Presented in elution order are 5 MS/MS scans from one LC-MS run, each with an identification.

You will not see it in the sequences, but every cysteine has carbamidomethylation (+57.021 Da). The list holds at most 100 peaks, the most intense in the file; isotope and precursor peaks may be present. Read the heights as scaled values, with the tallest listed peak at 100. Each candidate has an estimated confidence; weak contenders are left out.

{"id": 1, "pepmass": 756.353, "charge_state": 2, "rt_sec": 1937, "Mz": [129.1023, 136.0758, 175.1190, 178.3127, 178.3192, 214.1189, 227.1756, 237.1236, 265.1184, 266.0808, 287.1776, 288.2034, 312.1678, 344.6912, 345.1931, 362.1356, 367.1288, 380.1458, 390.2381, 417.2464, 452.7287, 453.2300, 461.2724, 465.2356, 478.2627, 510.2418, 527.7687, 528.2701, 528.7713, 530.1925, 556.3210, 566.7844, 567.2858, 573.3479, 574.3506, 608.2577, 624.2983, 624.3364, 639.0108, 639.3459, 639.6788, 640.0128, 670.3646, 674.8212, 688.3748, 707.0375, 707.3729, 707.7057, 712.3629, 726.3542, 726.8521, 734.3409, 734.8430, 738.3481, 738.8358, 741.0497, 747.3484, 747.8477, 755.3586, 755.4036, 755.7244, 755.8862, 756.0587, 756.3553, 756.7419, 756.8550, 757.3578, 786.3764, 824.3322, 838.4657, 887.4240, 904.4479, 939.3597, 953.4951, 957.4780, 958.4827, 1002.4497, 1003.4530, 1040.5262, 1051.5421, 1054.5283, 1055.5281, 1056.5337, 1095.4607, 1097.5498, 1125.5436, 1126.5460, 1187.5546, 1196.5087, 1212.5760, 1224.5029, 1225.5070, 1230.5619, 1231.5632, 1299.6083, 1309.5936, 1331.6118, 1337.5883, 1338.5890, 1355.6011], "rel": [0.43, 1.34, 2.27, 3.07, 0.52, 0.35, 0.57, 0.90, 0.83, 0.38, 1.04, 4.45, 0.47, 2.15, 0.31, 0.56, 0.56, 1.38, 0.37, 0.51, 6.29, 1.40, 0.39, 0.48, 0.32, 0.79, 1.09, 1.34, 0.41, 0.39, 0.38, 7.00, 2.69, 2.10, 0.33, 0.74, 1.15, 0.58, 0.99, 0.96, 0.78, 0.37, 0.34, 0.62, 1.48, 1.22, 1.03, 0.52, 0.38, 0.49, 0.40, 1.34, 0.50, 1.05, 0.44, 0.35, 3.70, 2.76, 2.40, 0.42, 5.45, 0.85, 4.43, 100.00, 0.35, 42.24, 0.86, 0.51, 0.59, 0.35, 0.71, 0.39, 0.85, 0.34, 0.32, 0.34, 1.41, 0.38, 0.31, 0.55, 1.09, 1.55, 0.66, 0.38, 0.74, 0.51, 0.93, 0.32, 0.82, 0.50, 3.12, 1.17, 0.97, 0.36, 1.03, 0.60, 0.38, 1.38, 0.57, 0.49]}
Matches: {"YTDLDTDDRELR": "confident, 99%"}
Interpreted peaks: y1 (175.1190), y2 (288.2034), y3 (417.2464), y4 (573.3479), y5 (688.3748), y7 (904.4479), y7++ (452.7287), y8++ (510.2418), y9++ (566.7844), y10++ (624.2983), y11++ (674.8212), b2 (265.1184), b3 (380.1458), b5 (608.2577), b7 (824.3322), b8 (939.3597), b9 (1095.4607), b10 (1224.5029), b11 (1337.5883), y4-NH3 (556.3210), y5-H2O (670.3646), y6-NH3 (786.3764), y7-NH3 (887.4240), y8-NH3 (1002.4497), y10-NH3 (1230.5619), y11-NH3 (1331.6118), b3-H2O (362.1356), a2 (237.1236), a10 (1196.5087), a11 (1309.5936), parent-H2O++ (747.3484), parent++ (756.3553), immonium Y (136.0758), y7++ M+1 (453.2300), y9++ M+1 (567.2858), y4 M+1 (574.3506), parent-H2O++ M+1 (747.8477), parent++ M+1 (756.8550), parent++ M+2 (757.3578), y8-NH3 M+1 (1003.4530), b10 M+1 (1225.5070), y10-NH3 M+1 (1231.5632), b11 M+1 (1338.5890)

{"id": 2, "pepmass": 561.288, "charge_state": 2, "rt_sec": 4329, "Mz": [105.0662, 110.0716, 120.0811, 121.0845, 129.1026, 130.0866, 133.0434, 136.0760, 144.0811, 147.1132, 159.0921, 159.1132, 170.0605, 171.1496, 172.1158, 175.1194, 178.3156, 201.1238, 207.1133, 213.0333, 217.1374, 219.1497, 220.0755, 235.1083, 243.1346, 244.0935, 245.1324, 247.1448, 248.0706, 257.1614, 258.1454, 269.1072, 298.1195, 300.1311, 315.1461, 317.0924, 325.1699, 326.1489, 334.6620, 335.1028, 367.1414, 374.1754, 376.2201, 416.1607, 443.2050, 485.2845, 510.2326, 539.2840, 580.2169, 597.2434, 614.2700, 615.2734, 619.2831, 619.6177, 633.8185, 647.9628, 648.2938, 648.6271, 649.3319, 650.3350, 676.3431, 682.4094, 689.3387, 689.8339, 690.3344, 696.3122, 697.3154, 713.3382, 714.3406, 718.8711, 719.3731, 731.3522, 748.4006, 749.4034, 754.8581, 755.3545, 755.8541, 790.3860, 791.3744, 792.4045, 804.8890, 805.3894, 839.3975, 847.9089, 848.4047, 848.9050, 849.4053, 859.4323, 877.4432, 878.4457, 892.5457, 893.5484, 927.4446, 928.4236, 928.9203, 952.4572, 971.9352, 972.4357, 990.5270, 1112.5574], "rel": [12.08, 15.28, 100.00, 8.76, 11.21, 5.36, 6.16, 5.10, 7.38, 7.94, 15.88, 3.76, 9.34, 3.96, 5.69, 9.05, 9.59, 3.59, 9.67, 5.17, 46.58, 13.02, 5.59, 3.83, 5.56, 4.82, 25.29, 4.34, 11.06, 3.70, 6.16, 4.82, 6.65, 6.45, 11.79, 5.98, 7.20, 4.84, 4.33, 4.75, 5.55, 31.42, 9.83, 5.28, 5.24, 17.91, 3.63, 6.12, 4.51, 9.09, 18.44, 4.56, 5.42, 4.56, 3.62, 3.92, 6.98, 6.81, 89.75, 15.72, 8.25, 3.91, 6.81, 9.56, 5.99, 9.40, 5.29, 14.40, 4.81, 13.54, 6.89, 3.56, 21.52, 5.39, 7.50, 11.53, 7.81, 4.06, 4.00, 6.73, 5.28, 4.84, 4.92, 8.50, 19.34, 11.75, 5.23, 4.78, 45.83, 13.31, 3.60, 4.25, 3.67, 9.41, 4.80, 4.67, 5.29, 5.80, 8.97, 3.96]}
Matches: {"MLEVPYVDR": "confident, 99%"}
Interpreted peaks: y1 (175.1194), y5 (649.3319), y5++ (325.1699), y6 (748.4006), y7 (877.4432), y8 (990.5270), b2 (245.1324), b3 (374.1754), y7-H2O (859.4323), a2 (217.1374), immonium Y (136.0760), y5 M+1 (650.3350), y6 M+1 (749.4034), y7 M+1 (878.4457)

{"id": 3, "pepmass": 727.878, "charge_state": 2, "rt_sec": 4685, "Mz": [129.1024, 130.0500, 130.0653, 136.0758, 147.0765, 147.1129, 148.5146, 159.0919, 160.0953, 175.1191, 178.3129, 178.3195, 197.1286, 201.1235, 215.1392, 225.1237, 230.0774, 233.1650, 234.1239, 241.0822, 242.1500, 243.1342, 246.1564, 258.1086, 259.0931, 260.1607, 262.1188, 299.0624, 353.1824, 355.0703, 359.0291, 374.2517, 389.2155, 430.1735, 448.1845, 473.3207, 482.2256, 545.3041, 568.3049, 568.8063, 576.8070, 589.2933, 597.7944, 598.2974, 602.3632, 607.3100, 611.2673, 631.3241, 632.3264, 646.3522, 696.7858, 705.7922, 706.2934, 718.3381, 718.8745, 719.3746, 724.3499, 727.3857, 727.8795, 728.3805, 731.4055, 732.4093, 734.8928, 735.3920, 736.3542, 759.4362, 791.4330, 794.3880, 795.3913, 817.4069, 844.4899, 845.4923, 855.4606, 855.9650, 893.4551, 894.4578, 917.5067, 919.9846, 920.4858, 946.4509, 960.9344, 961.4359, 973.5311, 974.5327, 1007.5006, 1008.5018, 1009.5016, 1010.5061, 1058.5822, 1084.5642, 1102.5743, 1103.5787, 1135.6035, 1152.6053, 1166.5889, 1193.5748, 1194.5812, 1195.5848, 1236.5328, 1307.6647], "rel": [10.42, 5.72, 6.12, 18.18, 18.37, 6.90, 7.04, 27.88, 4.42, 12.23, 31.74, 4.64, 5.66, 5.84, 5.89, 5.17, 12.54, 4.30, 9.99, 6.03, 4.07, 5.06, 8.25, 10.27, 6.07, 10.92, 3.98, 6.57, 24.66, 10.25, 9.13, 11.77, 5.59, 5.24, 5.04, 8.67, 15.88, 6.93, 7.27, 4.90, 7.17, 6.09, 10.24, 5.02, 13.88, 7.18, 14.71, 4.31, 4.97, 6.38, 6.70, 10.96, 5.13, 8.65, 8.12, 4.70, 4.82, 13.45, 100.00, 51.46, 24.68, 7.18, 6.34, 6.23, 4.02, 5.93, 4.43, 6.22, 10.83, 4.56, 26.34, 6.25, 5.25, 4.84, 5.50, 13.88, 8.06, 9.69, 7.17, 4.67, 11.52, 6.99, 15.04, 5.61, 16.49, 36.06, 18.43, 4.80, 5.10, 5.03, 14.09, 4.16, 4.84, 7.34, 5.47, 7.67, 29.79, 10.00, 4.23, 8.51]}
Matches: {"(pyro)-QLQEELEEVKAR": "confident, 99%"}
Interpreted peaks: y1 (175.1191), y2 (246.1564), y3 (374.2517), y4 (473.3207), y5 (602.3632), y6 (731.4055), y7 (844.4899), y8 (973.5311), y9 (1102.5743), b2 (225.1237), b3 (353.1824), b4 (482.2256), b5 (611.2673), b6 (724.3499), y9-H2O (1084.5642), y10-NH3++ (607.3100), a2 (197.1286), parent-H2O++ (718.8745), parent++ (727.8795), parent-H2O++ M+1 (719.3746), parent++ M+1 (728.3805), y6 M+1 (732.4093), y7 M+1 (845.4923), y8 M+1 (974.5327), y9 M+1 (1103.5787)

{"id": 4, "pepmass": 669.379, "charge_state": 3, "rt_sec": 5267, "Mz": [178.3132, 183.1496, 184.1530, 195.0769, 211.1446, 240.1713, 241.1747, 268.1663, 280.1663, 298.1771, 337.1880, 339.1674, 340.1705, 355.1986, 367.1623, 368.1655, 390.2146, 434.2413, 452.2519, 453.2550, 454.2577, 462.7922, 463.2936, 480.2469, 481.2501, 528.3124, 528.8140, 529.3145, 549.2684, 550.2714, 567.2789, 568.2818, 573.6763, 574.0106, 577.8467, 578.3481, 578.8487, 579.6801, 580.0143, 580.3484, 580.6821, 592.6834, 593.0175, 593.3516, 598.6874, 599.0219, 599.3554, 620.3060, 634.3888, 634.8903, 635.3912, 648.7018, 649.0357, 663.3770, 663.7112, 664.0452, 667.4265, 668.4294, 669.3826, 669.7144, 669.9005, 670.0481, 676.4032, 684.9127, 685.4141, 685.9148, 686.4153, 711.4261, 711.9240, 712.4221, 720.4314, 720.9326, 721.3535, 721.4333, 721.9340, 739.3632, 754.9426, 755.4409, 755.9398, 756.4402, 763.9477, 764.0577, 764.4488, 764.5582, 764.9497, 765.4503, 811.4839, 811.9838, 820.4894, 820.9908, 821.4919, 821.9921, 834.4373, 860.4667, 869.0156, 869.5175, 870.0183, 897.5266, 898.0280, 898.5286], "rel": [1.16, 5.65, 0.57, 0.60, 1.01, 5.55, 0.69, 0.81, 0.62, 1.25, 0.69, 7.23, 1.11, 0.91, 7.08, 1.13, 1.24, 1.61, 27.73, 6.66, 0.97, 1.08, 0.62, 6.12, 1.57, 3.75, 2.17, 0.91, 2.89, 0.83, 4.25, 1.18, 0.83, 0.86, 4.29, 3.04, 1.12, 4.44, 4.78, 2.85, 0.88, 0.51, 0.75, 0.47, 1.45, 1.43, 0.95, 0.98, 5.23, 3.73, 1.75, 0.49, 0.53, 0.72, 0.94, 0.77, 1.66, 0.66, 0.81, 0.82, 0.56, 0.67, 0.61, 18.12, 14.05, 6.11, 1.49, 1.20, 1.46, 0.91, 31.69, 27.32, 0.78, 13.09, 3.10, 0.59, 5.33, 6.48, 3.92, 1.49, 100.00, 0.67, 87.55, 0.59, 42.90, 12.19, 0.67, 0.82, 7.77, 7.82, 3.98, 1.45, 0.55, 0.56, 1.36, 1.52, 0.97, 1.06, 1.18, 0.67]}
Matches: {"(pyro)-QTGPISATLVMTRPIKGPR": "confident, 99%"}
Interpreted peaks: y6 (667.4265), y8++ (462.7922), y9++ (528.3124), y10++ (577.8467), y11++ (634.3888), y12++ (684.9127), y13++ (720.4314), y14++ (763.9477), y15++ (820.4894), y16++ (869.0156), y16+++ (579.6801), y17++ (897.5266), y17+++ (598.6874), b4 (367.1623), b5 (480.2469), b6 (567.2789), b8 (739.3632), y12-NH3++ (676.4032), y13-H2O++ (711.4261), y13-NH3++ (711.9240), y14-H2O++ (754.9426), y14-NH3++ (755.4409), y15-H2O++ (811.4839), y15-NH3++ (811.9838), b2-H2O (195.0769), b6-H2O (549.2684), b7-H2O (620.3060), b8-H2O (721.3535), b9-H2O (834.4373), a4 (339.1674), a5 (452.2519), parent-H2O+++ (663.3770), parent+++ (669.3826), internal-PI-CO (183.1496), internal-PI (211.1446), internal-GPI (268.1663), internal-PIS-H2O (280.1663), internal-PIS (298.1771), internal-GPIS (355.1986), internal-PI-CO M+1 (184.1530), a4 M+1 (340.1705), b4 M+1 (368.1655), a5 M+1 (453.2550), a5 M+2 (454.2577), y8++ M+1 (463.2936), b5 M+1 (481.2501), y9++ M+1 (528.8140), y9++ M+2 (529.3145), b6-H2O M+1 (550.2714), b6 M+1 (568.2818), y10++ M+1 (578.3481), y10++ M+2 (578.8487), y16+++ M+1 (580.0143), y16+++ M+2 (580.3484), y16+++ M+3 (580.6821), y17+++ M+1 (599.0219), y17+++ M+2 (599.3554), y11++ M+1 (634.8903), y11++ M+2 (635.3912), parent-H2O+++ M+1 (663.7112), parent-H2O+++ M+2 (664.0452), y6 M+1 (668.4294), parent+++ M+1 (669.7144), parent+++ M+2 (670.0481), y12++ M+1 (685.4141), y12++ M+2 (685.9148), y12++ M+3 (686.4153), y13-NH3++ M+1 (712.4221), y13++ M+1 (720.9326), y13++ M+2 (721.4333), y13++ M+3 (721.9340), y14-NH3++ M+1 (755.9398), y14-NH3++ M+2 (756.4402), y14++ M+1 (764.4488), y14++ M+2 (764.9497), y14++ M+3 (765.4503), y15++ M+1 (820.9908), y15++ M+2 (821.4919), y15++ M+3 (821.9921), y16++ M+1 (869.5175), y16++ M+2 (870.0183), y17++ M+1 (898.0280), y17++ M+2 (898.5286)

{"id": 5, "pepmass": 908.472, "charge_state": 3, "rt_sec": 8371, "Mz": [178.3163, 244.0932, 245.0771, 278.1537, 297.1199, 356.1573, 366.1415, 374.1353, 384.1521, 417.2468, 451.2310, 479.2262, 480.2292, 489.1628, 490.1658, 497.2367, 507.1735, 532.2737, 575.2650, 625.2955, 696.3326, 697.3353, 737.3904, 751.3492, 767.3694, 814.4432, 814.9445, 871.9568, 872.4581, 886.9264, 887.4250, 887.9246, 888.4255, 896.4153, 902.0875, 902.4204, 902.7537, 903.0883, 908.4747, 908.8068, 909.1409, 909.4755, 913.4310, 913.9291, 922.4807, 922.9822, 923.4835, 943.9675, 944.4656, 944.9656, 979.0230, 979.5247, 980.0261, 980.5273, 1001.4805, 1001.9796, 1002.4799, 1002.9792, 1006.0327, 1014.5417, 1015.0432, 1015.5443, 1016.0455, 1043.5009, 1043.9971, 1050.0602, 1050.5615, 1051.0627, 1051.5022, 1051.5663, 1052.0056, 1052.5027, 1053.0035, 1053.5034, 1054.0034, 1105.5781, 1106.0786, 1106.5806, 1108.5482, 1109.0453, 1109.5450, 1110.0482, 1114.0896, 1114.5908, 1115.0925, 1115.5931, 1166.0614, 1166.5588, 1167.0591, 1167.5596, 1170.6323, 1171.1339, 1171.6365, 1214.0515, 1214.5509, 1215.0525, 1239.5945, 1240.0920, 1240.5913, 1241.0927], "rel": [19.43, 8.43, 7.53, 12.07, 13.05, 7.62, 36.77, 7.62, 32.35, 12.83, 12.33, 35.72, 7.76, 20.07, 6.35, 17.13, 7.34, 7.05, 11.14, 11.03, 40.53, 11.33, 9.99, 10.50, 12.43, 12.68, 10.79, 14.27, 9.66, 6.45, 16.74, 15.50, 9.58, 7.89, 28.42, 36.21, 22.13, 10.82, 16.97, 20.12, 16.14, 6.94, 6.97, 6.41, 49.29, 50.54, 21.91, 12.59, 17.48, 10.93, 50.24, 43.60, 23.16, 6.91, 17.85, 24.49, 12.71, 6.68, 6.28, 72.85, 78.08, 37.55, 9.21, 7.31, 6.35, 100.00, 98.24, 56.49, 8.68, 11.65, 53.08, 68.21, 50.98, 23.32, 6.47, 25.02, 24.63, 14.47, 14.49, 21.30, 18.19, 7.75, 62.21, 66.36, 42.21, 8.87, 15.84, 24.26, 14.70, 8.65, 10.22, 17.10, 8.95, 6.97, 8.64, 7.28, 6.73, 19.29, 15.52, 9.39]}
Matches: {"(pyro)-QNASLQAAITDAEQRGELALKDAQAK": "confident, 99%"}
Interpreted peaks: y4 (417.2468), y5 (532.2737), y15++ (814.4432), y16++ (871.9568), y17++ (922.4807), y18++ (979.0230), y19++ (1014.5417), y20++ (1050.0602), y21++ (1114.0896), y22++ (1170.6323), b3 (297.1199), b4 (384.1521), b5 (497.2367), b6 (625.2955), b7 (696.3326), b8 (767.3694), y19-NH3++ (1006.0327), y21-NH3++ (1105.5781), b4-H2O (366.1415), b5-H2O (479.2262), a4 (356.1573), parent+++ (908.4747), b5-H2O M+1 (480.2292), b7 M+1 (697.3353), y15++ M+1 (814.9445), y16++ M+1 (872.4581), parent+++ M+1 (908.8068), parent+++ M+2 (909.1409), parent+++ M+3 (909.4755), y17++ M+1 (922.9822), y17++ M+2 (923.4835), y18++ M+1 (979.5247), y18++ M+2 (980.0261), y18++ M+3 (980.5273), y19++ M+1 (1015.0432), y19++ M+2 (1015.5443), y19++ M+3 (1016.0455), y20++ M+1 (1050.5615), y20++ M+2 (1051.0627), y20++ M+3 (1051.5663), y21-NH3++ M+1 (1106.0786), y21-NH3++ M+2 (1106.5806), y21++ M+1 (1114.5908), y21++ M+2 (1115.0925), y21++ M+3 (1115.5931), y22++ M+1 (1171.1339), y22++ M+2 (1171.6365)

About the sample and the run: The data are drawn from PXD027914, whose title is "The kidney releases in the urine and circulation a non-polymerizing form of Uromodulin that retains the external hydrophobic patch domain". This one is from Homo sapiens. Recorded for this sample: method: Orbitrap Fusion Lumos, trypsin digest, EThcD. The digestion used trypsin. Fragmented using HCD.